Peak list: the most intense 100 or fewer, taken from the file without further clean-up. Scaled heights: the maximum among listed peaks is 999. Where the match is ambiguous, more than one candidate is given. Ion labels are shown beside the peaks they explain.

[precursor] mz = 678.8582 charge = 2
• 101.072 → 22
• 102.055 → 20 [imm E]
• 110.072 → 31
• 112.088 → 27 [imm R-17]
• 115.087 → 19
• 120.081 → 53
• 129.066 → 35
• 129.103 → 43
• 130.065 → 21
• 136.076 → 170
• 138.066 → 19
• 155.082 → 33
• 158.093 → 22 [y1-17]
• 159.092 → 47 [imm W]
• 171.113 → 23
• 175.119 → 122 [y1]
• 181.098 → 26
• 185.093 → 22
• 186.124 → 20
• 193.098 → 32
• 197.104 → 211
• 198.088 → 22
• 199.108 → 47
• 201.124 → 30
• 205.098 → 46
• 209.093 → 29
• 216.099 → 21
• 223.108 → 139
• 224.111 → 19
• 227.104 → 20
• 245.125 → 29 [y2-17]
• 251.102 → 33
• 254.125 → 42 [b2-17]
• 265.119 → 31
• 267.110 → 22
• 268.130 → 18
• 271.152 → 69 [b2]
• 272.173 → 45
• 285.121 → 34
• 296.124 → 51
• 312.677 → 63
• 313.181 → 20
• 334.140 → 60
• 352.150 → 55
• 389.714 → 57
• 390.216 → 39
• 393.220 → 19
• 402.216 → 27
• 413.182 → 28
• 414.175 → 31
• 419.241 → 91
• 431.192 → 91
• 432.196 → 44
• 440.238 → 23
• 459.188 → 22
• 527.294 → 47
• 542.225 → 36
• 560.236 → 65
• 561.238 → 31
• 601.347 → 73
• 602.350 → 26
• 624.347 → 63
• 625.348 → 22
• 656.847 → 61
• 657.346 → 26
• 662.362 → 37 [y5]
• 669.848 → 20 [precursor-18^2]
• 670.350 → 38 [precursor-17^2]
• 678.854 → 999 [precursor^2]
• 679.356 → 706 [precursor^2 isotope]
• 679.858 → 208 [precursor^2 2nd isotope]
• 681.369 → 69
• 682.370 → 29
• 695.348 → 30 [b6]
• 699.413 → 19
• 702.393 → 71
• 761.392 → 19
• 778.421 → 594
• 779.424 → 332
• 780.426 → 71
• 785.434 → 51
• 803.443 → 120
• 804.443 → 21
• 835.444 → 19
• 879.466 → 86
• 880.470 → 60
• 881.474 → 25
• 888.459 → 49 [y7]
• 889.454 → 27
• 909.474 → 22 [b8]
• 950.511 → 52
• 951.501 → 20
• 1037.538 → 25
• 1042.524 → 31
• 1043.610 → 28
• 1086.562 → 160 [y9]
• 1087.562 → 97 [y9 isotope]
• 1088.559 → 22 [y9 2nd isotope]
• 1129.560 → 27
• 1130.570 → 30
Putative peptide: (cam)-GRPTPEITWSR
Match probability: 0.60
Measured neutral mass: 1355.702 Da

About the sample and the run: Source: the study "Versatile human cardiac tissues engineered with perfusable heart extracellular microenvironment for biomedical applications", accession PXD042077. This sample is of Sus scrofa domesticus origin. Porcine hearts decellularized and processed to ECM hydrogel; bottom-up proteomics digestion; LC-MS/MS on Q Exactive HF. Recorded for this sample: material: decellularized heart extracellular matrix hydrogel. Proteolytic enzyme: trypsin. The spectra come from Q Exactive HF, and fragmentation was by HCD.